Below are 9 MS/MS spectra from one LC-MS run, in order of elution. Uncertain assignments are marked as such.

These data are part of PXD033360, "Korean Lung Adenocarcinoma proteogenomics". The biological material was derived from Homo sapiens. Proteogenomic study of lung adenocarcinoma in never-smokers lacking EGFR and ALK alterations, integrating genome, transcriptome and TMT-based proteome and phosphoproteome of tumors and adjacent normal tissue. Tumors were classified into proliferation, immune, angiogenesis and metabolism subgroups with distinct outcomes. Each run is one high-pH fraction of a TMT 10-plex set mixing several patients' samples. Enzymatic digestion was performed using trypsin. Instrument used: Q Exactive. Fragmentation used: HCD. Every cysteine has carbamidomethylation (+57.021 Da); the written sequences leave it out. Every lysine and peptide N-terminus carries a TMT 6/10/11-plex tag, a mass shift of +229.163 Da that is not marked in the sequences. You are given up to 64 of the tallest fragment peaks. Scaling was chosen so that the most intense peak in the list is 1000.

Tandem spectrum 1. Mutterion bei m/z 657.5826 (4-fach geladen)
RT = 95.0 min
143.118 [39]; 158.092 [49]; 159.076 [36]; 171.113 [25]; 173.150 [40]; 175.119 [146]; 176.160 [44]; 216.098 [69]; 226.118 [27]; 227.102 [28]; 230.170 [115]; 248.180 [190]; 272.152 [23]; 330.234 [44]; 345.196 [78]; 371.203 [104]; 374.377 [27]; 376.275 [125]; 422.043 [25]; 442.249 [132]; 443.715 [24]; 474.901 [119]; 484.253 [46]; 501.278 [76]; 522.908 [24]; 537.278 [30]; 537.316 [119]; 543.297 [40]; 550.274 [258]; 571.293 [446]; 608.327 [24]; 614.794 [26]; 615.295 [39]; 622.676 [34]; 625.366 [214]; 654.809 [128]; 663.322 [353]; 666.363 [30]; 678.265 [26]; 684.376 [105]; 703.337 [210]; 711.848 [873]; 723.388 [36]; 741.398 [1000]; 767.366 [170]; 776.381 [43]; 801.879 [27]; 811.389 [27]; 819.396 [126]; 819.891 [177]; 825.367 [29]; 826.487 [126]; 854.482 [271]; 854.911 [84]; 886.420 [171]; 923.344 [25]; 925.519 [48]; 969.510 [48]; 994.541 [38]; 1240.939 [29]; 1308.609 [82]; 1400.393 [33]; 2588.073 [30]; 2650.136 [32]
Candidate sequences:
1. M[+15.9949]EELGLASQPPEGRPCQPQTR via the M+1 peak (90%)
Modifications: oxidation on M1
Monoisotopic mass: 2625.2842 Da
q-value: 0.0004
Protein match: Retinoic acid-induced protein 1 (RAI1, Q7Z5J4)
Taxon: Homo sapiens
Fragment ions: 143.118 is int. LG-CO, 158.092 is y1-NH3, 159.076 is int. AS, 171.113 is int. LG, 175.119 is y1, 216.098 is int. SQ, 226.118 is int. QP, 227.102 is int. PE, 230.170 is tag ion, 442.249 is b2-CH4SO, 443.715 is y7++, 474.901 is y12+++, 484.253 is y4-NH3, 501.278 is y4, 537.278 is int. PPEGR, 550.274 is y9++, 571.293 is b3-CH4SO, 614.794 is y10++, 615.295 is y10++ isotope, 654.809 is y11-NH3++, 663.322 is y11++, 684.376 is b4-CH4SO, 703.337 is y12-NH3++, 711.848 is y12++, 741.398 is b5-CH4SO, 767.366 is y13-NH3++, 819.396 is y14++, 819.891 is y14++ isotope, 854.482 is b6-CH4SO, 854.911 is y15++, 886.420 is y7, 925.519 is b7-CH4SO, 1308.609 is y11-NH3

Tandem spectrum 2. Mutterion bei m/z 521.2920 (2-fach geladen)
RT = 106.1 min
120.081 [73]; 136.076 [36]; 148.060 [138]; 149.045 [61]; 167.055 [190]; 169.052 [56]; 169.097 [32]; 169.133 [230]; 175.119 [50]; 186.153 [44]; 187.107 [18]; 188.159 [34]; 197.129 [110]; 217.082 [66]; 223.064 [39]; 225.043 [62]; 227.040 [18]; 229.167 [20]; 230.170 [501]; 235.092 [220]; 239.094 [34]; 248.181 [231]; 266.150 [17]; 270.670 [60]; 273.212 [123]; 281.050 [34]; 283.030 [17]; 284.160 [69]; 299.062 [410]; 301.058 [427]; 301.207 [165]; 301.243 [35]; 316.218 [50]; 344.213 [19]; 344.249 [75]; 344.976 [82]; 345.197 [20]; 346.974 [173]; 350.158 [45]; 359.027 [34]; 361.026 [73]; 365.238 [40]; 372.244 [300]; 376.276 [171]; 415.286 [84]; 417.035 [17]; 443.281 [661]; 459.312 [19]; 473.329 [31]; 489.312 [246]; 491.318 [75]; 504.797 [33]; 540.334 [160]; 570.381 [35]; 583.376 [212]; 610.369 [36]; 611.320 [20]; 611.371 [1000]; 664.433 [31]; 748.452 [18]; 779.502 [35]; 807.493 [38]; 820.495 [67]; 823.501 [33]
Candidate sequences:
1. AAAPAPVSE (99%)
Modifications: only the fixed ones
Monoisotopic mass: 1040.5705 Da
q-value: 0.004
Protein match: Calpastatin (CAST, P20810)
Taxon: Homo sapiens
Fragment ions: 148.060 is y1, 169.097 is int. AP, 169.133 is int. PV-CO, 187.107 is int. VS, 197.129 is int. PV, 217.082 is y2-H2O, 230.170 is tag ion, 235.092 is y2, 266.150 is int. PAP, 273.212 is a1, 284.160 is int. PVS, 301.207 is b1, 344.249 is a2, 372.244 is b2, 415.286 is a3, 443.281 is b3, 540.334 is b4, 583.376 is a5, 611.371 is b5, 779.502 is a7, 807.493 is b7

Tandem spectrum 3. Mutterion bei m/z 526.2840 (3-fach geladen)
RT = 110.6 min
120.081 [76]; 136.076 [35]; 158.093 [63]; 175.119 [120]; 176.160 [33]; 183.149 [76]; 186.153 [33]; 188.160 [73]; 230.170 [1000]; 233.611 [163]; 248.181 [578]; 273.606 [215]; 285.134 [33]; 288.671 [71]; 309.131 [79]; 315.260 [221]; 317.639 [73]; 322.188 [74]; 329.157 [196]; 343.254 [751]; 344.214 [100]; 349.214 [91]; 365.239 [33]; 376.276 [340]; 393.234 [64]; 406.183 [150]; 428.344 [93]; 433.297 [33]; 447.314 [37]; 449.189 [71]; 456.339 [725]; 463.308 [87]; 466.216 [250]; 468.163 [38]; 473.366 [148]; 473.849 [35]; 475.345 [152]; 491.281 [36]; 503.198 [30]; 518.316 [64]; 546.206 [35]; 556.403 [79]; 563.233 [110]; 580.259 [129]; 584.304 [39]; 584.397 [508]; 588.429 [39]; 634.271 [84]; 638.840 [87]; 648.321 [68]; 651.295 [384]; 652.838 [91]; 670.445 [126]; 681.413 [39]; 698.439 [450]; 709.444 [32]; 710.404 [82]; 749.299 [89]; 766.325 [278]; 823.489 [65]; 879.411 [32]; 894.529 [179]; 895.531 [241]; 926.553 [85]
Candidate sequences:
1. LIQNLDANHD[-18.0106]GR (85%)
Modifications: dehydration on D10
Monoisotopic mass: 1575.8320 Da
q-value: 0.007
Protein match: Protein S100-A16 (S100A16, Q96FQ6)
Taxon: Homo sapiens
Fragment ions: 158.093 is y1-NH3, 175.119 is y1, 230.170 is tag ion, 233.611 is y4++, 315.260 is a1, 317.639 is y6-NH3++, 329.157 is y3, 343.254 is b1, 428.344 is a2, 449.189 is y4-NH3, 456.339 is b2, 466.216 is y4, 556.403 is a3, 563.233 is y5-NH3, 580.259 is y5, 584.397 is b3, 634.271 is y6-NH3, 651.295 is y6, 670.445 is a4, 681.413 is b4-NH3, 698.439 is b4, 749.299 is y7-NH3, 766.325 is y7, 879.411 is y8, 926.553 is b6

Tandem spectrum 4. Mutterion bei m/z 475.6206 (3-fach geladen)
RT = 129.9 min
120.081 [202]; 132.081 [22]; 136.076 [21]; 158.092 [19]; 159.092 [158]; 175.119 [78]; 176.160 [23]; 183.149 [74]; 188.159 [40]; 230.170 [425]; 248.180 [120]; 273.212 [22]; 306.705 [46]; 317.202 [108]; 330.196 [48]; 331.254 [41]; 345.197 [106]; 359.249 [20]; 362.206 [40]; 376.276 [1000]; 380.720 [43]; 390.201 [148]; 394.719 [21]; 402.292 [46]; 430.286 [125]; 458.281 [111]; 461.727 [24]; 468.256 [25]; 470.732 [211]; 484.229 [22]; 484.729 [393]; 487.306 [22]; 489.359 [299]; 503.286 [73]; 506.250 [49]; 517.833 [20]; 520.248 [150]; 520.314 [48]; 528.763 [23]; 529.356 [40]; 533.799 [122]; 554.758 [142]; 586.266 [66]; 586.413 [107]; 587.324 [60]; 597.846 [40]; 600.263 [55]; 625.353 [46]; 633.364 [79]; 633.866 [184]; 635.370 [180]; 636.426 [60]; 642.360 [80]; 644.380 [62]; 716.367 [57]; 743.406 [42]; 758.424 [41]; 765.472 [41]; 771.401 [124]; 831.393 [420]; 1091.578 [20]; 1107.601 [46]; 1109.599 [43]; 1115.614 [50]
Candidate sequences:
1. CIREFLK via the M+1 peak (99%)
Modifications: only the fixed ones
Monoisotopic mass: 1422.8423 Da
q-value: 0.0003
Protein match: DNA-dependent protein kinase catalytic subunit (PRKDC, P78527)
Taxon: Homo sapiens
Fragment ions: 120.081 is imm F, 230.170 is tag ion, 330.196 is b3++, 359.249 is y1-NH3, 362.206 is a1, 376.276 is y1, 390.201 is b1, 394.719 is b4++, 468.256 is b5++, 489.359 is y2, 503.286 is b2, 517.833 is y6++, 636.426 is y3, 642.360 is b3-NH3, 765.472 is y4, 771.401 is b4-NH3

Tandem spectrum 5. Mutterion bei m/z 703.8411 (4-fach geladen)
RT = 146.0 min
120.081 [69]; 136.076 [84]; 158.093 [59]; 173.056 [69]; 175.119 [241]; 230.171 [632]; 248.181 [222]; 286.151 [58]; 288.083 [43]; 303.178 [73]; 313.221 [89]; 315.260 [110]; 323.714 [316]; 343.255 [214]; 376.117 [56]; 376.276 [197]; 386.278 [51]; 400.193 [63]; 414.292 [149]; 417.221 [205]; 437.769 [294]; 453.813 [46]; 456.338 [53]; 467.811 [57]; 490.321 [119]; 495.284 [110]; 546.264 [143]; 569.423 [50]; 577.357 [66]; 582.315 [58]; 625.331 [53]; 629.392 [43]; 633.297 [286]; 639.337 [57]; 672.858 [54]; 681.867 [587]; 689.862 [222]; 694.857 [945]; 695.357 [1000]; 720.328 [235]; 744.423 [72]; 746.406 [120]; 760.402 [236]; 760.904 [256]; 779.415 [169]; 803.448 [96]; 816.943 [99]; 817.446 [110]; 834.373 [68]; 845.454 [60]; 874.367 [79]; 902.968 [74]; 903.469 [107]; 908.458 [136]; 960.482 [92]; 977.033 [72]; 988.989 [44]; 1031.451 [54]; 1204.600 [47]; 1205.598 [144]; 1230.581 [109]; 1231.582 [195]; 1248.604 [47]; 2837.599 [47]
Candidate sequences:
1. IAYSDEVRNELLGDDGNSSENQR via the M+2 peak (99%)
Modifications: only the fixed ones
Monoisotopic mass: 2809.3317 Da
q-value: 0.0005
Protein match: Vesicle transport through interaction with t-SNAREs homolog 1A (VTI1A, Q96AJ9)
Taxon: Homo sapiens
Fragment ions: 136.076 is imm Y, 158.093 is y1-NH3, 173.056 is int. GD, 175.119 is y1, 230.171 is tag ion, 286.151 is y2-NH3, 288.083 is int. GDD, 303.178 is y2, 315.260 is a1, 343.255 is b1, 400.193 is y3-NH3, 414.292 is b2, 417.221 is y3, 546.264 is y4, 577.357 is b3, 582.315 is b8++, 633.297 is y5, 639.337 is b9++, 694.857 is b10-H2O++, 695.357 is b10-H2O++ isotope, 720.328 is y6, 760.402 is b11++, 760.904 is b11++ isotope, 779.415 is b5, 816.943 is b12++, 817.446 is b12++ isotope, 834.373 is y7, 845.454 is b13++, 874.367 is y8-NH3, 902.968 is b14++, 903.469 is b14++ isotope, 908.458 is b6, 960.482 is b15++, 988.989 is b16++

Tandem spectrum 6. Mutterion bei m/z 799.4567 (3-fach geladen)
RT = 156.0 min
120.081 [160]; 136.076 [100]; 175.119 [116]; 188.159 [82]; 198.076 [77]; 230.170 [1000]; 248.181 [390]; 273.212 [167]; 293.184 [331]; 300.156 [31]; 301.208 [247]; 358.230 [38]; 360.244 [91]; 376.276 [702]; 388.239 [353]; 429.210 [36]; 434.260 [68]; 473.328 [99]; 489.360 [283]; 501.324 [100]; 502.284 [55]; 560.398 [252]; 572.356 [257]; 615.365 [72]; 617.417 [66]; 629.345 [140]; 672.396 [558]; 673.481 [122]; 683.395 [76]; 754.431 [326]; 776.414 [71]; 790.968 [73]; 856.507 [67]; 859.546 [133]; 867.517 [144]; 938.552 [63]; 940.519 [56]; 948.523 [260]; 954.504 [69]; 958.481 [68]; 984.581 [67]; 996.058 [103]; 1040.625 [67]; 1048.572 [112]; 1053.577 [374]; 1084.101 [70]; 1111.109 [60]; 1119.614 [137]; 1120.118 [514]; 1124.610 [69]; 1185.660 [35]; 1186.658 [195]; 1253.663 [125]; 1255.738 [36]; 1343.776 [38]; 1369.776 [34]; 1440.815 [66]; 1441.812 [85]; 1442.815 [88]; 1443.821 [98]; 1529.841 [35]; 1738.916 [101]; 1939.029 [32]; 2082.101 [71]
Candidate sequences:
1. ASLE[-18.0106]AAIADAEQRGELAIK (85%)
Modifications: dehydration on E4
Monoisotopic mass: 2395.3477 Da
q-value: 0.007
Protein match: Keratin, type II cytoskeletal 8 (KRT8, P05787)
Taxon: Homo sapiens
Fragment ions: 230.170 is tag ion, 273.212 is a1, 300.156 is int. IAD, 301.208 is b1, 360.244 is a2, 376.276 is y1, 388.239 is b2, 473.328 is a3, 489.360 is y2, 501.324 is b3, 560.398 is y3, 572.356 is y8++, 672.396 is y10++, 673.481 is y4, 683.395 is b5, 754.431 is b6, 859.546 is y6, 867.517 is b7, 938.552 is b8, 948.523 is y16++, 954.504 is b17++, 996.058 is y17-H2O++, 1048.572 is y18++, 1053.577 is b9, 1124.610 is b10, 1253.663 is b11, 1343.776 is y10, 1529.841 is y12

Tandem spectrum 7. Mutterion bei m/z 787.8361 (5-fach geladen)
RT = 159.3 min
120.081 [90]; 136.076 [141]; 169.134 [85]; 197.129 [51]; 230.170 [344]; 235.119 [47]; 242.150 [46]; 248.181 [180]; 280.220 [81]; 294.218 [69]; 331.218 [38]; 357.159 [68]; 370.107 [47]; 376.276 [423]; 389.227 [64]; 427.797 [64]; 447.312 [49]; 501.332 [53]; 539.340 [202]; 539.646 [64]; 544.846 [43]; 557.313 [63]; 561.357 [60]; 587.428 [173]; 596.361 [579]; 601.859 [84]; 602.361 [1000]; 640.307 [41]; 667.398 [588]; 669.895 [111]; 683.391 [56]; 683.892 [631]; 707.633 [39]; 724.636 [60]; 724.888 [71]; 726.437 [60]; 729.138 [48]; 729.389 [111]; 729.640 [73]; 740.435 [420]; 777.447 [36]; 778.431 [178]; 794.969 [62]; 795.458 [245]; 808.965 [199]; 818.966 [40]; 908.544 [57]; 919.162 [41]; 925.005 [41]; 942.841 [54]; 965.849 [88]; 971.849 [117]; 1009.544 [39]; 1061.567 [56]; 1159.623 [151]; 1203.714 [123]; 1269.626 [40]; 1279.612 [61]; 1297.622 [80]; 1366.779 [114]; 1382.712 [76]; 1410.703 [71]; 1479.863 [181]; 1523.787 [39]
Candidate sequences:
1. KPVAFSDYIHPVCLPDRETAASLLQAGYK via the M+1 peak (99%)
Modifications: only the fixed ones
Monoisotopic mass: 3933.1431 Da
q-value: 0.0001
Protein match: Prothrombin (F2, P00734)
Taxon: Homo sapiens
Fragment ions: 120.081 is imm F, 136.076 is imm Y, 169.134 is int. PV-CO, 197.129 is int. PV, 230.170 is tag ion, 235.119 is int. HP, 242.150 is int. LQ, 294.218 is b1++, 357.159 is int. PVC, 376.276 is y1, 427.797 is b4++, 501.332 is b5++, 539.340 is y2, 539.646 is b10+++, 544.846 is b6++, 587.428 is b1, 596.361 is y3, 602.361 is b7++, 667.398 is y4, 683.892 is b8++, 740.435 is b9++, 778.431 is y5-NH3, 795.458 is y5, 808.965 is b10++, 818.966 is y13++, 908.544 is y6, 919.162 is b20+++, 925.005 is y15++, 942.841 is b21+++, 971.849 is b22+++, 1009.544 is b23+++, 1061.567 is y17++, 1159.623 is y19++, 1203.714 is b7, 1366.779 is b8, 1479.863 is b9

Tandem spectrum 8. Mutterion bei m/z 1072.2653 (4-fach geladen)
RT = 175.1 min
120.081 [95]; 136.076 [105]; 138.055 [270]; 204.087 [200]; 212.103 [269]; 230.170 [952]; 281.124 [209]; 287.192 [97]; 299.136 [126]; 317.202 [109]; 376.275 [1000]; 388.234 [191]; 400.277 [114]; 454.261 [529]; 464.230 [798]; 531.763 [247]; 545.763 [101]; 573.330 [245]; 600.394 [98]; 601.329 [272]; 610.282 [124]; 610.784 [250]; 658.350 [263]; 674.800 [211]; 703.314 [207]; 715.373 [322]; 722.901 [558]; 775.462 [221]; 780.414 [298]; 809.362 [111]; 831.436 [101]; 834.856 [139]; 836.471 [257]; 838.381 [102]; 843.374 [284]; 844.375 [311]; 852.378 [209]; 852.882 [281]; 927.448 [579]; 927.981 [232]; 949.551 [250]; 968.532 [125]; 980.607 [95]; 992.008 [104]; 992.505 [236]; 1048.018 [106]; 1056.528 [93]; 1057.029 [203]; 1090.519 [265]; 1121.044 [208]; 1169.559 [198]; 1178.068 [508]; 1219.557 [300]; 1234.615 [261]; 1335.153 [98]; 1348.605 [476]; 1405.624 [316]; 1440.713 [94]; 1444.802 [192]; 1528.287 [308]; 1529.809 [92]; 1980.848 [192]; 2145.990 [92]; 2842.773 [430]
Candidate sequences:
1. SHFGGPDYEEGPNSLINEEEFFDAVEAALDRQDK via the M+2 peak (50%)
2. SHFGGPDYEEGPN[+0.9840]SLINEEEFFDAVEAALDRQDK via the M+1 peak (35%)
3. SHFGGPDYEEGPNSLIN[+0.9840]EEEFFDAVEAALDRQDK via the M+1 peak (10%)
A deamidated peptide is hard to tell from a heavier isotope of the unmodified one.
Protein match: Ceramide transfer protein (CERT1, Q9Y5P4)
Taxon: Homo sapiens
Fragment ions (top candidate): 120.081 is imm F, 136.076 is imm Y, 212.103 is int. PN, 230.170 is tag ion, 281.124 is int. PNS-H2O, 299.136 is int. PNS, 317.202 is b1, 376.275 is y1, 388.234 is y4++, 454.261 is b2, 464.230 is b7++, 545.763 is b8++, 573.330 is y8++, 601.329 is b3, 610.282 is b9++, 610.784 is b9++ isotope, 658.350 is b4, 674.800 is b10++, 703.314 is b11++, 715.373 is b5, 722.901 is y11++, 775.462 is y4, 780.414 is y12++, 843.374 is b14-H2O++, 852.378 is b14++, 852.882 is b14++ isotope, 927.448 is b7, 992.008 is y15++, 992.505 is y15++ isotope, 1048.018 is y16-NH3++, 1056.528 is y16++, 1057.029 is y16++ isotope, 1090.519 is b8, 1121.044 is y17++, 1169.559 is y18-NH3++, 1178.068 is y18++, 1219.557 is b9, 1234.615 is y19++, 1348.605 is b10, 1405.624 is b11, 1444.802 is y11

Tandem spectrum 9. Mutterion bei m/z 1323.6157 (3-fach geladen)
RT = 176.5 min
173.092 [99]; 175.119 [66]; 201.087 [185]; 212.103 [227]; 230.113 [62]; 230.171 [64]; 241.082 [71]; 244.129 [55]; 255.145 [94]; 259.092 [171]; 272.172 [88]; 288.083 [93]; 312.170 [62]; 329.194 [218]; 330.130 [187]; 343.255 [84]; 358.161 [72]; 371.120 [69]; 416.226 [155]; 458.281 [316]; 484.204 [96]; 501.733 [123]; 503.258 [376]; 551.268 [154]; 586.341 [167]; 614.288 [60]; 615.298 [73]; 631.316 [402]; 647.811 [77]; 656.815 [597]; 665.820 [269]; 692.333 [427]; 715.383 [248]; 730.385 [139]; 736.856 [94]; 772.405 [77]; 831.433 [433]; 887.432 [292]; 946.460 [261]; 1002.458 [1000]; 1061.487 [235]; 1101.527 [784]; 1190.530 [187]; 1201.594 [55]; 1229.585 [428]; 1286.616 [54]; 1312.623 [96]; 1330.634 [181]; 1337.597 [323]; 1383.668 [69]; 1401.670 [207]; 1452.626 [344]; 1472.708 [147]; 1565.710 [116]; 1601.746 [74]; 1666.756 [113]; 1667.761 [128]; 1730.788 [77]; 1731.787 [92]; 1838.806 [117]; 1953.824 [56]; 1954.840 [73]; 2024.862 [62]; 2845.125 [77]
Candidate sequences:
1. LDQEGDDVQTAAEEVLADGDTLDFEDDTVQSSGPR via the M+2 peak (90%)
Modifications: only the fixed ones
Monoisotopic mass: 3965.7977 Da
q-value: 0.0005
Protein match: Leucine-rich repeat flightless-interacting protein 1 (LRRFIP1, Q32MZ4)
Taxon: Homo sapiens
Fragment ions: 173.092 is int. TA, 175.119 is y1, 201.087 is int. AE, 212.103 is int. QT-H2O, 230.113 is int. QT, 230.171 is tag ion, 241.082 is int. EE-H2O, 244.129 is int. TAA, 255.145 is y2-NH3, 259.092 is int. EE, 272.172 is y2, 288.083 is int. GDD, 312.170 is y3-NH3, 329.194 is y3, 330.130 is int. DDV, 343.255 is b1, 358.161 is int. EEV, 416.226 is y4, 458.281 is b2, 503.258 is y5, 586.341 is b3, 614.288 is y6-NH3, 631.316 is y6, 715.383 is b4, 730.385 is y7, 772.405 is b5, 831.433 is y8, 887.432 is b6, 946.460 is y9, 1002.458 is b7, 1061.487 is y10, 1101.527 is b8, 1190.530 is y11, 1201.594 is a9, 1229.585 is b9, 1312.623 is b10-H2O, 1330.634 is b10, 1337.597 is y12, 1383.668 is b11-H2O, 1401.670 is b11, 1452.626 is y13, 1472.708 is b12, 1565.710 is y14, 1601.746 is b13, 1666.756 is y15, 1667.761 is y15 isotope, 1730.788 is b14, 1731.787 is b14 isotope, 1838.806 is y17, 1953.824 is y18, 1954.840 is y18 isotope, 2024.862 is y19